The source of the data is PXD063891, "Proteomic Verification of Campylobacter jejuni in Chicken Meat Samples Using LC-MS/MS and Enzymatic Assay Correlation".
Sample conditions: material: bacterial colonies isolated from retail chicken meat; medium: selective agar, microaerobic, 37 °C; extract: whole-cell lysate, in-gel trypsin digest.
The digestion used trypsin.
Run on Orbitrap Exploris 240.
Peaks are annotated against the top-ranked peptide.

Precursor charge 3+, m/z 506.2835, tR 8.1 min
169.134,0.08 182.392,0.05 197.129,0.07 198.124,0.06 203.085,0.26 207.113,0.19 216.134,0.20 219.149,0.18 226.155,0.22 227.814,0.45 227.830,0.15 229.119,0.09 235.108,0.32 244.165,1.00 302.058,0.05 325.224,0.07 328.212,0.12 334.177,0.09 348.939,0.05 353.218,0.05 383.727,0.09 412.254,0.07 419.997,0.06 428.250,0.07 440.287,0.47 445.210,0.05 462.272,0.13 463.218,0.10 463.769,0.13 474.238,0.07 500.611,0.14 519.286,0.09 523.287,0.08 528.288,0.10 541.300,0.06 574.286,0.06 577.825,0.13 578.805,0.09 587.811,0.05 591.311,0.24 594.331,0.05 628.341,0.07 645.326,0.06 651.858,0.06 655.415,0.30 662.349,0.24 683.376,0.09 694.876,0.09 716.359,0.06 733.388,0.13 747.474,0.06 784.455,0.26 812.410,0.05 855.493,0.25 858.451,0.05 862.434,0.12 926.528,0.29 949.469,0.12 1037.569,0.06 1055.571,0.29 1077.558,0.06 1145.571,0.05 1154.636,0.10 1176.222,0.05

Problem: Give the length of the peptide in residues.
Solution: The peptide is 14 residues long.

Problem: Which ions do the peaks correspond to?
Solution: 244.165 = y2; 440.287 = y4; 655.415 = y6; 328.212 = y6²⁺; 784.455 = y7; 855.493 = y8; 428.250 = y8²⁺; 926.528 = y9; 463.769 = y9²⁺; 1055.571 = y10; 528.288 = y10²⁺; 1154.636 = y11; 577.825 = y11²⁺; 694.876 = y13²⁺; 216.134 = b2; 462.272 = b4; 591.311 = b5; 662.349 = b6; 733.388 = b7; 862.434 = b8; 949.469 = b9; 1077.558 = b10; 587.811 = b11²⁺; 226.155 = y2-H2O; 325.224 = y3-H2O; 383.727 = y7-H2O²⁺; 1037.569 = y10-H2O; 519.286 = y10-H2O²⁺; 198.124 = b2-H2O; 574.286 = b5-NH3; 645.326 = b6-NH3; 716.359 = b7-NH3; 578.805 = b11-H2O²⁺; 628.341 = b12-H2O²⁺; 500.611 = p-NH3³⁺; 169.134 = PV-CO internal; 197.129 = PV internal; 207.113 = SF-CO internal; 229.119 = VE internal; 235.108 = SF internal; 334.177 = SFV internal; 412.254 = SKPV internal; 463.218 = SFVE internal

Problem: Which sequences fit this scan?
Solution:
  KSFVEAAESKPVPK, very strong

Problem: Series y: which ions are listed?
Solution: y2, y4, y6, y7, y8, y9, y10, y11 and y13.

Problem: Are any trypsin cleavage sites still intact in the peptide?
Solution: missed=1; after K1.

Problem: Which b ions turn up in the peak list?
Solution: b2, b4, b5, b6, b7, b8, b9, b10 and b11.

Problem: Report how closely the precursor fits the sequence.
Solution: Calculated m/z: 506.2838; error: -0.7 ppm.